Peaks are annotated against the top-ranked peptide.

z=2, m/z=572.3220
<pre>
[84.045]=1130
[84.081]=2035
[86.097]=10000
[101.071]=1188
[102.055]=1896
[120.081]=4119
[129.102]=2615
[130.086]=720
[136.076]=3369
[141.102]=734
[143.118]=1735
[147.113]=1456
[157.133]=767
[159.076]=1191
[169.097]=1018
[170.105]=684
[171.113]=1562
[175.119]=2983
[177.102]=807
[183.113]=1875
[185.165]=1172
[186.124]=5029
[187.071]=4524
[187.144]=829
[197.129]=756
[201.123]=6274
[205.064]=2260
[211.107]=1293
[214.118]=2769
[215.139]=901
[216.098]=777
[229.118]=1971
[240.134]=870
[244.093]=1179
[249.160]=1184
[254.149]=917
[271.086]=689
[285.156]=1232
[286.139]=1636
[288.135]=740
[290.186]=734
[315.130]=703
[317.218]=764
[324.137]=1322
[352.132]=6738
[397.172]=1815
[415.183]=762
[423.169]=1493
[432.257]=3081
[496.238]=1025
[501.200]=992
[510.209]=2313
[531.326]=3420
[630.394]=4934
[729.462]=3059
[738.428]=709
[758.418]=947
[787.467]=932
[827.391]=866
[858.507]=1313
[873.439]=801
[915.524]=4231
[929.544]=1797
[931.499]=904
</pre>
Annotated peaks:
mz,ion
84.045,immonium E-H2O
102.055,a1
175.119,y1
201.123,a2
211.107,b2-H2O
229.118,b2
286.139,b3
397.172,b4-H2O
415.183,b4
432.257,y4
496.238,b5-H2O
531.326,y5
630.394,y6
729.462,y7
858.507,y8
915.524,y9
Match: EVGEVVVGTVR
How sure: confident
Other candidates: n/a
Modified residues: none
Calculated monoisotopic mass: 1142.6295 Da
Share of listed intensity explained: 33%
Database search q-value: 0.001
Measured neutral mass: 1142.629 Da
Residues the ladder does not order: E1-V2, G8-V10

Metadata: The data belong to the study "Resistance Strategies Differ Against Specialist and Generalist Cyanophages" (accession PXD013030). Sample conditions: organism: Synechococcus; treatment: uninfected. The digestion used trypsin. MS2 spectra: HCD, acquired on Q Exactive.